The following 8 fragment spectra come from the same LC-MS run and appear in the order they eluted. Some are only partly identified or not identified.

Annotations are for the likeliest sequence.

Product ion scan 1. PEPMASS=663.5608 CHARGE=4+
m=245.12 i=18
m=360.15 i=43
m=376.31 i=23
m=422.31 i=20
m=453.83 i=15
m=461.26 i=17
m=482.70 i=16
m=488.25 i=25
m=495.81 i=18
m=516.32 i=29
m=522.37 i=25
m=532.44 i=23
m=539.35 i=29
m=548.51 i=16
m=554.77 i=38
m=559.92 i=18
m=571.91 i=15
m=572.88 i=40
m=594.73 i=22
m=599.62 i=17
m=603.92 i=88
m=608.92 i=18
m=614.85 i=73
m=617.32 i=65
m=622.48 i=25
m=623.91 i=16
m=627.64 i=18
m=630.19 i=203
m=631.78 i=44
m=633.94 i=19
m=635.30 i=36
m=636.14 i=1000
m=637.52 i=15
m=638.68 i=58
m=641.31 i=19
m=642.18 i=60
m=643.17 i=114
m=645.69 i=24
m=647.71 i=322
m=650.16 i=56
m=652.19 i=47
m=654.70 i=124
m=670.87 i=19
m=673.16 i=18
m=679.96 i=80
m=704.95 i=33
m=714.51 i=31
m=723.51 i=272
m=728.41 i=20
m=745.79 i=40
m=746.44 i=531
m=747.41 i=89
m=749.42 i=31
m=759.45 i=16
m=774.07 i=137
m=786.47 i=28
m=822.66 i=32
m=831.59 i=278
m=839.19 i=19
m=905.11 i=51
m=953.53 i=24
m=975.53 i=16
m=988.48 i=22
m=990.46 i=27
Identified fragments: 376.31 -> y1 | 539.35 -> y2 | 572.88 -> y7^2 | 622.48 -> y8^2 | 679.96 -> y9^2 | 723.51 -> y10^2 | 774.07 -> y11^2 | 831.59 -> y12^2 | 905.11 -> y13^2 | 953.53 -> y14^2 | 636.14 -> y14^3 | 488.25 -> b2 | 617.32 -> b3 | 746.44 -> b4 | 990.46 -> b6 | 647.71 -> b9^2 | 988.48 -> b15^2 | 630.19 -> y14-18^3 | 603.92 -> y13^3 or b8^2 | 747.41 -> b4+i
Peptide call: [TMT6plex]-EEEEPM[Oxidation]DTSS[Formyl]VTHTEHYK[TMT6plex]
Probability correct: 75%
Lower-ranked matches: [TMT6plex]-EEEEPM[Oxidation]DTS[Formyl]SVTHTEHYK[TMT6plex] (confidence 10%)

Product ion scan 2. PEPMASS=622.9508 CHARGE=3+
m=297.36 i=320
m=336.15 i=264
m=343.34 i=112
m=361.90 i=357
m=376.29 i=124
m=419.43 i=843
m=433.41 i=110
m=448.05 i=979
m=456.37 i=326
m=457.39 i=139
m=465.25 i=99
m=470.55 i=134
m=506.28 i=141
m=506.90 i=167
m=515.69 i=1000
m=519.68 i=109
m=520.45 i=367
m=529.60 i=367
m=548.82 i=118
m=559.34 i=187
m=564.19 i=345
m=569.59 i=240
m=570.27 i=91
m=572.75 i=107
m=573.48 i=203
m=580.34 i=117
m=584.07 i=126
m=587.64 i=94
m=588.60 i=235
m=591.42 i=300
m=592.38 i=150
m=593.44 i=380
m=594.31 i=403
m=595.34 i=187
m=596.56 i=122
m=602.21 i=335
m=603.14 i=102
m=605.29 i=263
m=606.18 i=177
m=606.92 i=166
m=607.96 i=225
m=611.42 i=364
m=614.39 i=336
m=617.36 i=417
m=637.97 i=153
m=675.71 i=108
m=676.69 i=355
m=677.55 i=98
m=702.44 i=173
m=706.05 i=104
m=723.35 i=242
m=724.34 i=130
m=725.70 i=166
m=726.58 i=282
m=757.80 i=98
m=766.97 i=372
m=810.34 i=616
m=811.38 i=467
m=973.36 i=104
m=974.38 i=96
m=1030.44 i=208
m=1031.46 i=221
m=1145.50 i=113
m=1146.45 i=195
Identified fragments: no ion series assigned
Peptide call: unassigned

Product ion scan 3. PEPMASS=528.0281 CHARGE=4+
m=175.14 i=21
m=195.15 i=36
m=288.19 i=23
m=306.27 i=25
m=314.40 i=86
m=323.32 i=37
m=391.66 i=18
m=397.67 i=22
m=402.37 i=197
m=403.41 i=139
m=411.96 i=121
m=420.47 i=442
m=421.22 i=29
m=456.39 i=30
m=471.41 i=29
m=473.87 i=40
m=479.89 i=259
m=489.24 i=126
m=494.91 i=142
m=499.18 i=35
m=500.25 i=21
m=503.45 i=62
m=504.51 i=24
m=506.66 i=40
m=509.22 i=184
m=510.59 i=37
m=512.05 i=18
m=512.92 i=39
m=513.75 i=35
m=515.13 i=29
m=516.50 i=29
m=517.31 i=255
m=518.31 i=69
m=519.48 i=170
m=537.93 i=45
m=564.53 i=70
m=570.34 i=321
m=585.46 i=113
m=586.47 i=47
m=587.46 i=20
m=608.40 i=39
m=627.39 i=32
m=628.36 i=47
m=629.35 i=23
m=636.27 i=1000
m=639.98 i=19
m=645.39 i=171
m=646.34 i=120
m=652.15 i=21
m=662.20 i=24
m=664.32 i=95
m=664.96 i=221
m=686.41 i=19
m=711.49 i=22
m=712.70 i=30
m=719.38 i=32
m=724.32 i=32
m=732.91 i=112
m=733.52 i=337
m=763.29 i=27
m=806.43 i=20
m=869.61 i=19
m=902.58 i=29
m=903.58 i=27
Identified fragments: 175.14 -> y1 | 288.19 -> y2 | 402.37 -> y3 | 517.31 -> y4 | 645.39 -> y5 | 420.47 -> y7^2 | 509.22 -> y13^3 | 456.39 -> b2 | 585.46 -> b3 | 686.41 -> b4 | 902.58 -> b6 | 636.27 -> b9^2 | 664.32 -> b10^2 | 732.91 -> b11^2 | 489.24 -> b11^3 | 570.34 -> b13^3 | 628.36 -> y5-17 | 518.31 -> y4+i | 586.47 -> b3+i | 629.35 -> y5-17+i
Peptide call: [TMT6plex]-LLETTDRPDGHQN[Deamidated]NLR
Probability correct: 70%
Lower-ranked matches: [TMT6plex]-LLETTDRPDGHQNN[Deamidated]LR (confidence 15%)

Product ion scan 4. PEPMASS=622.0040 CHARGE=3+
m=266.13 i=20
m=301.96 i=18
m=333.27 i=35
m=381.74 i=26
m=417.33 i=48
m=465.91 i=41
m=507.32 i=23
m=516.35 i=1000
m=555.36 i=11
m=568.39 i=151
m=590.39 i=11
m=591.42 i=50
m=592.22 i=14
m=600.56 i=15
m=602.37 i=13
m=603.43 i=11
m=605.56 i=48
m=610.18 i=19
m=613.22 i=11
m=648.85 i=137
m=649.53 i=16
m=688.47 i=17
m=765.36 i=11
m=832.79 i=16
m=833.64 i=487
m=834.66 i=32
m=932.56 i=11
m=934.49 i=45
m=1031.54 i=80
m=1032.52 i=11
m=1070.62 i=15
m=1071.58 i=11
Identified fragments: 934.49 -> y8 | 1031.54 -> y9 | 516.35 -> y9^2 | 648.85 -> y12^2 | 568.39 -> b4 | 333.27 -> b5^2 | 381.74 -> b6^2 | 833.64 -> b7 | 417.33 -> b7^2 | 465.91 -> b8^2 | 507.32 -> y9-18^2 | 591.42 -> y11-18^2 | 834.66 -> b7+i | 1032.52 -> y9+i
Peptide call: [TMT6plex]-PAVAPPAPPSSSQLC[Carbamidomethyl]R
Probability correct: 90%
Chemical formula: C78[13C]4H135N22[15N]O24S; Error: +1.4 ppm

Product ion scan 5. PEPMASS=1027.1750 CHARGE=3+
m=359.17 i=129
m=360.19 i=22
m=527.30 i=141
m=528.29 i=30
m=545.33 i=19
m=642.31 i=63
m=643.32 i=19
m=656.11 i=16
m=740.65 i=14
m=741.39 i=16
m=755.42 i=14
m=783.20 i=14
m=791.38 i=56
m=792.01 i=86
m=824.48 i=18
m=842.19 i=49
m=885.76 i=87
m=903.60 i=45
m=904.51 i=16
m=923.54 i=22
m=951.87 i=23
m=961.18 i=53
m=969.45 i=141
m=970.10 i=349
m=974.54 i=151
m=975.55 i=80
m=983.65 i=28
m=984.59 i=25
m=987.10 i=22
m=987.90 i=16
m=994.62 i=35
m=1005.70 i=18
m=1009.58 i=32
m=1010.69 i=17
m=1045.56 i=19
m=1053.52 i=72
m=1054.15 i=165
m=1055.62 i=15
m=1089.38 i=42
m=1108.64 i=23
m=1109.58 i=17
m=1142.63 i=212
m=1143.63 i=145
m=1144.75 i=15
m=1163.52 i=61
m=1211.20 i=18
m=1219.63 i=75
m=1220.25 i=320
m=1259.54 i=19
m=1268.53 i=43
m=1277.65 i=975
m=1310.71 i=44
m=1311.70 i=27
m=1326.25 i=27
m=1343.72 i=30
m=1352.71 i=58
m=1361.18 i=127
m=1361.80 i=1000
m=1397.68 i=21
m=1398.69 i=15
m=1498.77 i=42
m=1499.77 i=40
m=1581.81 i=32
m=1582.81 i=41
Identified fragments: 359.17 -> y3 | 527.30 -> y5 | 642.31 -> y6 | 755.42 -> y7 | 1581.81 -> y12 | 791.38 -> y12^2 | 842.19 -> y13^2 | 885.76 -> y14^2 | 969.45 -> y16^2 | 1089.38 -> y19^2 | 545.33 -> b3 | 903.60 -> b7 | 974.54 -> b8 | 1142.63 -> b10 | 1310.71 -> b12 | 1397.68 -> b13 | 1498.77 -> b14 | 1219.63 -> b20^2 | 1361.18 -> b23^2 | 360.19 -> y3+i | 643.32 -> y6+i | 904.51 -> b7+i | 975.55 -> b8+i | 1143.63 -> b10+i | 1311.70 -> b12+i | 1398.69 -> b13+i | 1499.77 -> b14+i
Peptide call: [TMT6plex]-SLN[Deamidated]GGDEAPAPASTPQEDK[TMT6plex]LDPAPEN
Probability correct: 85%
Chemical formula: C125[13C]8H209N31[15N]2O50; Error: -0.1 ppm

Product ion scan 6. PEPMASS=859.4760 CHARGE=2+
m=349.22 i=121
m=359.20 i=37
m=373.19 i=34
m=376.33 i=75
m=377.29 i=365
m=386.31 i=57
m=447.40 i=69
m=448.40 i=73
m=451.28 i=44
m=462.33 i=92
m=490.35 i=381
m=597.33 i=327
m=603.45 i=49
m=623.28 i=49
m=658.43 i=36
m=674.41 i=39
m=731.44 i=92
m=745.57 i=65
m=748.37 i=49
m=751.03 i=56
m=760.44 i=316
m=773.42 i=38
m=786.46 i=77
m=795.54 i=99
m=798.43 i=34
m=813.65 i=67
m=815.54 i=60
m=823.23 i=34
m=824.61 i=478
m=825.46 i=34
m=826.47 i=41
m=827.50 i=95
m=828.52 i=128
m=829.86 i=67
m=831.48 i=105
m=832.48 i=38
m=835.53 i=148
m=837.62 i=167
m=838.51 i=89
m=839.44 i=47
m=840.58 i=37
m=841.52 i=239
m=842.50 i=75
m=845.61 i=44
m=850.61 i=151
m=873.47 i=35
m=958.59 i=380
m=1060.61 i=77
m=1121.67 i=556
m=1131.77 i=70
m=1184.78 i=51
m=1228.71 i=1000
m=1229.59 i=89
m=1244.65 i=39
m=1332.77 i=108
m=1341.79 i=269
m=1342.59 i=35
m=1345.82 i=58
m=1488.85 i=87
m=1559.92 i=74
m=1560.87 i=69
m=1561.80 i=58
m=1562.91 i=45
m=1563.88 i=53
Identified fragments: 373.19 -> y3 | 773.42 -> y7 | 1060.61 -> y10 | 1131.77 -> y11 | 1228.71 -> y12 | 1341.79 -> y13 | 377.29 -> b1 | 490.35 -> b2 | 658.43 -> b4 | 745.57 -> b5 | 1244.65 -> b10 | 1345.82 -> b11 | 841.52 -> b6-17 | 349.22 -> a1 | 462.33 -> a2 | 850.61 -> precursor-18^2 | 1229.59 -> y12+i
Peptide call: [TMT6plex]-FLPASLSANNTPTR
Probability correct: 99%
Chemical formula: C73[13C]4H125N20[15N]O23; Error: +0.7 ppm

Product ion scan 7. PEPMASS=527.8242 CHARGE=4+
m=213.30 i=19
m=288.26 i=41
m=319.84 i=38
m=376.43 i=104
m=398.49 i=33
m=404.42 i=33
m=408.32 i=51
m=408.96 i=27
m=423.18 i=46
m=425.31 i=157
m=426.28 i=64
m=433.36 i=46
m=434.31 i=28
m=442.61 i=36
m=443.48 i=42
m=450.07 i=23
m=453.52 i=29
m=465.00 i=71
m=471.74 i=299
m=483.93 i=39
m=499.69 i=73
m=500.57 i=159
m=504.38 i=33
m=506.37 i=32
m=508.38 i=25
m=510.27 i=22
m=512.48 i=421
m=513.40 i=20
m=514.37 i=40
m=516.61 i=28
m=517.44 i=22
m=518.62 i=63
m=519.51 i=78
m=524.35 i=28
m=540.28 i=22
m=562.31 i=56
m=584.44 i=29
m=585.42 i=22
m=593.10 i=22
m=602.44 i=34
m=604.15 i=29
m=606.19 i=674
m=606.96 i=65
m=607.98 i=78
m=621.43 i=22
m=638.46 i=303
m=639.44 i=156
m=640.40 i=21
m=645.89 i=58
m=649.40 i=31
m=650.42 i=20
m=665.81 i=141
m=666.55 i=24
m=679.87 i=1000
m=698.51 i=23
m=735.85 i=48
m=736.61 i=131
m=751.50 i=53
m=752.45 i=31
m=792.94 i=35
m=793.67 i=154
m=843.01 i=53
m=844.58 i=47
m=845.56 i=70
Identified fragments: 288.26 -> y2 | 425.31 -> y3 | 524.35 -> y4 | 638.46 -> y5 | 751.50 -> y6 | 376.43 -> y6^2 | 500.57 -> b5^2 | 606.19 -> b8^2 | 679.87 -> b9^2 | 426.28 -> y3+i | 639.44 -> y5+i | 752.45 -> y6+i
Peptide call: [TMT6plex]-K[TMT6plex]VEIAGPGFINVHLR
Probability correct: 99%
Chemical formula: C92[13C]8H164N24[15N]2O23; Error: +0.2 ppm

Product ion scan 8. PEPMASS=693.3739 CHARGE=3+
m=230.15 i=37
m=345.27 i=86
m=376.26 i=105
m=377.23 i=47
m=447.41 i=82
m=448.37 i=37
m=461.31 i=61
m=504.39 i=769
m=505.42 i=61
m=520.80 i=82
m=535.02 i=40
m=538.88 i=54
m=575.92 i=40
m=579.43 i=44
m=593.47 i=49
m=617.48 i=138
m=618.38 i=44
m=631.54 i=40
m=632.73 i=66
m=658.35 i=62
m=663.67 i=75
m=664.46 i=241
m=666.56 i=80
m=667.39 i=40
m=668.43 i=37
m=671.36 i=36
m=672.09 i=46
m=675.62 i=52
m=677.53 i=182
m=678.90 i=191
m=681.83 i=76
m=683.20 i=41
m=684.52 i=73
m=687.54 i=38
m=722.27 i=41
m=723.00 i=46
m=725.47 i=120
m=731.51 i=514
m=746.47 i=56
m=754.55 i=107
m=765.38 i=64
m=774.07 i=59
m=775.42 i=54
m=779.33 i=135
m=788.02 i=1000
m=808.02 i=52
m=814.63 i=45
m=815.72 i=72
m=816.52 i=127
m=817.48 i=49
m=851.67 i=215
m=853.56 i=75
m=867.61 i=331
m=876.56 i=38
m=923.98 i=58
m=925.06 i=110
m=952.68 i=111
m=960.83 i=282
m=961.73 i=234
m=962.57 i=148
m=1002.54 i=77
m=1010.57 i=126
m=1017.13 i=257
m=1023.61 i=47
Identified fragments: 345.27 -> y3 | 725.47 -> y7 | 1010.57 -> y10 | 851.67 -> y16^2 | 666.56 -> b4 | 677.53 -> b10^2 | 754.55 -> b12^2 | 867.61 -> b14^2 | 952.68 -> b16^2 | 667.39 -> b4+i
Peptide call: [TMT6plex]-FAMSAR[Dimethyl]FPSTPGPELGR
Probability correct: 75%

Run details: The analysed material came from Homo sapiens. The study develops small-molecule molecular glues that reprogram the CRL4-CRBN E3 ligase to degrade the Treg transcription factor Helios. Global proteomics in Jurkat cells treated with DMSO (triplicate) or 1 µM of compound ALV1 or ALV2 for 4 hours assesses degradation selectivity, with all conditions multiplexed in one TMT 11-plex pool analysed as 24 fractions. The proteins underwent trypsin digestion. Fragment spectra were generated by CID and measured on Orbitrap Fusion Lumos. Fragment tolerance: 0.5 m/z.